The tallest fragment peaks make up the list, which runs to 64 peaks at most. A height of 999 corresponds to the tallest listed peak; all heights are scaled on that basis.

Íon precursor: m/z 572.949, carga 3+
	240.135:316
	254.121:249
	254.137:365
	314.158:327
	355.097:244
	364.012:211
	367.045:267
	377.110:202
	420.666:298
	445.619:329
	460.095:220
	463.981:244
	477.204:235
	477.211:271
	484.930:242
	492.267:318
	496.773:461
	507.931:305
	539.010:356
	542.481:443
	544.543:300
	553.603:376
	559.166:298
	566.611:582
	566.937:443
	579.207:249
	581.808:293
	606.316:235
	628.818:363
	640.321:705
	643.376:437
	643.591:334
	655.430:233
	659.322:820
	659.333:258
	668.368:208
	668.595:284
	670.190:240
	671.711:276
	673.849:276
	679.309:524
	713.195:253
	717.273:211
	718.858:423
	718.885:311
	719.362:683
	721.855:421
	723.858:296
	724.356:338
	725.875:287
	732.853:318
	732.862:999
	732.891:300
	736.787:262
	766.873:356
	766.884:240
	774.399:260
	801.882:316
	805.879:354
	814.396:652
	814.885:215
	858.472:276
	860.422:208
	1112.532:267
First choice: GGAYQKPTKQEEFYA
Chance of being right: 0.90
Mods: none
Molecular formula: C78H113N19O25
Theoretical neutral mass: 1715.8155 Da
Neutral mass: 1715.825 Da
Peak identities: 477.211 b(5); 566.937 p-H2O+++; 659.322 b(12)++; 723.858 b(13)-H2O++; 724.356 b(13)-NH3++; 732.862 b(13)++; 805.879 b(14)-NH3++; 814.396 b(14)++; 1112.532 y(9)

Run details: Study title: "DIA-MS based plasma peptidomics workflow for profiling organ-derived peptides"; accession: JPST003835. Organism: Mus musculus. A protease was not used on the sample before the peptides were measured. Acquisition was done on timsTOF HT.